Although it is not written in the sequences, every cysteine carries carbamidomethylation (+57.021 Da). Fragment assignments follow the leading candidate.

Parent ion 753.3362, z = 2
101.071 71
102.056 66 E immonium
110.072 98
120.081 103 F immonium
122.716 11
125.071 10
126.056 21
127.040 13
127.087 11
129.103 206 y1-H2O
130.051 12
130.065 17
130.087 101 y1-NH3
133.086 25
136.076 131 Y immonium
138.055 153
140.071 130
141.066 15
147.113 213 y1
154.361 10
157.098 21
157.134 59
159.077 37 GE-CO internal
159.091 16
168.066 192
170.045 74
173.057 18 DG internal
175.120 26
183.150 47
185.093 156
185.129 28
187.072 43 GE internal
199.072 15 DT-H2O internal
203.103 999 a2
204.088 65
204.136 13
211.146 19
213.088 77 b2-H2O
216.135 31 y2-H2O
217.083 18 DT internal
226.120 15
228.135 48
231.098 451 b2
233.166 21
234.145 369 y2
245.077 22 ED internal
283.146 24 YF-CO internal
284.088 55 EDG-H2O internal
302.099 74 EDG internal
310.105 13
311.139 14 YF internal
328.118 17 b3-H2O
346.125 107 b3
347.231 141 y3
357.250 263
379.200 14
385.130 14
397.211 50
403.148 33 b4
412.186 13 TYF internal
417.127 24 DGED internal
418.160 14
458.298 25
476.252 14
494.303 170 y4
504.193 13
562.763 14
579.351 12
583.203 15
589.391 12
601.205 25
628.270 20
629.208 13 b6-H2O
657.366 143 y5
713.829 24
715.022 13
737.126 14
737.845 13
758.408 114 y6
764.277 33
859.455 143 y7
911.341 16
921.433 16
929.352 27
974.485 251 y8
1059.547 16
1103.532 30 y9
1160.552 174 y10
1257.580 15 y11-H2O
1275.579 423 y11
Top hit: TEDGEDTTYFISK
Chance of being right: 0.99
Modified residues: none; Molecular formula: C65H96N14O27; Share of listed intensity explained: 70%; Bond coverage: 11 of 12; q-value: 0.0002; Protein: C-CAP/cofactor C-like domain-containing protein (Tb10.61.2870, Q388J8); Protein positions: 162-174; Protein's organism: Trypanosoma brucei; Precursor neutral mass: 1504.658 Da; Stretches of unproven order: T1-E2

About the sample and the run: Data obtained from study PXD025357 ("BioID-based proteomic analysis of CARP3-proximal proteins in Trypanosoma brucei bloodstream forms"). The sample originates from Trypanosoma brucei. Experimental condition: material: cells; time: bloodstream form. Protease used: trypsin. The experiment used Q Exactive as its mass spectrometer. Fragments with a clear isotope pattern were recalculated as singly charged ions.